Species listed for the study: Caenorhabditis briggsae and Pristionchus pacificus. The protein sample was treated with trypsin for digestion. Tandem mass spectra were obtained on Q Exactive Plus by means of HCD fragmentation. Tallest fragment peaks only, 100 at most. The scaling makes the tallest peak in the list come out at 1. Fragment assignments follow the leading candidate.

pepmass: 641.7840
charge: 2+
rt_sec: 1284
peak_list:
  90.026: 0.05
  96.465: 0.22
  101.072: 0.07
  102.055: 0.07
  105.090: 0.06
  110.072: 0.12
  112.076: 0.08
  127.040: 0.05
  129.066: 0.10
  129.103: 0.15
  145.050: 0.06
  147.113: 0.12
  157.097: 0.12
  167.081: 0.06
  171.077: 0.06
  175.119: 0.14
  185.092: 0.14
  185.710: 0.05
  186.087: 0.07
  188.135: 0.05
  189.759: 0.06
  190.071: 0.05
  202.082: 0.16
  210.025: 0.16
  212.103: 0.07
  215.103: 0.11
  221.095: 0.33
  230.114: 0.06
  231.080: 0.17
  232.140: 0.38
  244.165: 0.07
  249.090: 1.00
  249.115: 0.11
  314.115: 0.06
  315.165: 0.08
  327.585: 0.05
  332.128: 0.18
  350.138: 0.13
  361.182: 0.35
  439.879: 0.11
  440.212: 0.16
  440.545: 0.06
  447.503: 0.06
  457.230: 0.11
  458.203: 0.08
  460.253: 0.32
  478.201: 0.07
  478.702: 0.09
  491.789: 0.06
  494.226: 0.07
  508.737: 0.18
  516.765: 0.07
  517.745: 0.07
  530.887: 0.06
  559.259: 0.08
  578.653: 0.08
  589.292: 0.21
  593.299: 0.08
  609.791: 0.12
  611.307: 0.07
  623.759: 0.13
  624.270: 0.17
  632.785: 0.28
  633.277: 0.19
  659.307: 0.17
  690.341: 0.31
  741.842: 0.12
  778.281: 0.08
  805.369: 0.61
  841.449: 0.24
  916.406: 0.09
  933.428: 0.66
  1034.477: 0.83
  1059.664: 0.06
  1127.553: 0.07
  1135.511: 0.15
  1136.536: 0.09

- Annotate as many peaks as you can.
  y1 at 175.119 | y2 at 232.140 | y3 at 361.182 | y4 at 460.253 | y5 at 589.292 | y6 at 690.341 | y7 at 805.369 | y8 at 933.428 | y9 at 1034.477 | y9++ at 517.745 | y10 at 1135.511 | b2 at 249.090 | b3 at 350.138 | b4 at 478.201 | y8-NH3 at 916.406 | y9-H2O++ at 508.737 | y10-H2O++ at 559.259 | b2-CH4SO at 185.092 | b2-H2O at 231.080 | b3-H2O at 332.128 | a2 at 221.095 | parent-H2O++ at 632.785 | parent-NH3++ at 633.277 | TQ-H2O internal at 212.103 | TQ internal at 230.114 | immonium Q at 101.072 | immonium E at 102.055

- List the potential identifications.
  M(ox)TTQDTEVEGR, 0.99

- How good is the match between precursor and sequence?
  The error is +2.1 ppm relative to the theoretical m/z of 641.7826.